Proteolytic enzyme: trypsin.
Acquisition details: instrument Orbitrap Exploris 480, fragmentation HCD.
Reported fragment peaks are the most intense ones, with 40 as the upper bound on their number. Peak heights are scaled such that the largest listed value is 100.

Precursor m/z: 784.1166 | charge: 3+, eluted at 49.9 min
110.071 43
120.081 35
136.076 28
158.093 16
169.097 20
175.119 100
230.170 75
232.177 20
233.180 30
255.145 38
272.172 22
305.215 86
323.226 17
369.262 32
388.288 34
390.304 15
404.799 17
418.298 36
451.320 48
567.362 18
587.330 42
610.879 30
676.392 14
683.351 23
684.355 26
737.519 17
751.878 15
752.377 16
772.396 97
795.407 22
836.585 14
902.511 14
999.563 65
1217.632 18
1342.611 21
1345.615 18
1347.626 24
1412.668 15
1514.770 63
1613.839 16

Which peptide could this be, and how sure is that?
(+304.21)-K(+304.21)VPAESMPTLTPAFPR - 99%

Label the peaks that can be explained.
120.08 -> immonium F | 158.09 -> y1-NH3 | 169.10 -> int. PA | 175.12 -> y1 | 255.15 -> y2-NH3 | 272.17 -> y2 | 305.22 -> whole tag | 369.26 -> b1++ | 567.36 -> b5++ | 587.33 -> y5 | 610.88 -> b6++ | 676.39 -> b7++ | 737.52 -> b1 | 836.59 -> b2 | 902.51 -> y8 | 999.56 -> y9 | 1217.63 -> y11 | 1514.77 -> y14 | 1613.84 -> y15